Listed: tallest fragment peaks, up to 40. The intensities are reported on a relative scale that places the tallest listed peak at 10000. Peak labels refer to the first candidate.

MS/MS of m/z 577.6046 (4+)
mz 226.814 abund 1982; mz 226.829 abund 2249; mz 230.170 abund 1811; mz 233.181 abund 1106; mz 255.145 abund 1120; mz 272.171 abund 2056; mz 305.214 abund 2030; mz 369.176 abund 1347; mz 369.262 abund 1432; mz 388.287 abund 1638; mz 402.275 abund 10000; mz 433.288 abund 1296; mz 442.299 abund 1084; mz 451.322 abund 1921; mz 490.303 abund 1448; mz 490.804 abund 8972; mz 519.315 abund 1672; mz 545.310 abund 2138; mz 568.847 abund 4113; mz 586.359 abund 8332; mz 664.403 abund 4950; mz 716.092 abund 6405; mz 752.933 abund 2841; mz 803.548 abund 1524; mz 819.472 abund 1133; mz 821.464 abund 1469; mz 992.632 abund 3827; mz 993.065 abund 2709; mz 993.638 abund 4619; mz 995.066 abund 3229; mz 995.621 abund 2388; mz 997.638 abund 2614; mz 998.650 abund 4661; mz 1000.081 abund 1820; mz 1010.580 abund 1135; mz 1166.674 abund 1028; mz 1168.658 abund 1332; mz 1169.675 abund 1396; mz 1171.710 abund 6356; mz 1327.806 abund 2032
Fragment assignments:
272.17: y2 +PR
803.55: y4 +VK(+304.21)
402.28: y4^2+
1171.71: y8
586.36: y8^2+
1327.81: y10 +GV
664.40: y10^2+
369.26: b1^2+ +(+304.21)-K(+304.21)
433.29: b2^2+ +Q
490.80: b3^2+ +N(+0.98)
519.32: b4^2+ +G
568.85: b5^2+ +V
752.93: b9^2+
255.15: y2-17
369.18: int N(+0.98)GVP
305.21: intact tag
Assignment: (+304.21)-K(+304.21)QN(+0.98)GVPGVDVK(+304.21)PR
How sure: confident, 99%
Could also be: none
Error: +0.0 ppm | Intensity explained: 52% | Backbone bonds with an ion: 7 of 12 | From protein: enoyl-CoA hydratase (Bd1836, Q6MM12) | Position in protein: 304-316 | Protein's organism: Bdellovibrio bacteriovorus | Precursor neutral mass: 2306.389 Da | Order taken from the database: P6-D9, V10-K11, P12-R13

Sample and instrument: Cleavage enzyme: trypsin. The peptides were measured on Orbitrap Fusion Lumos.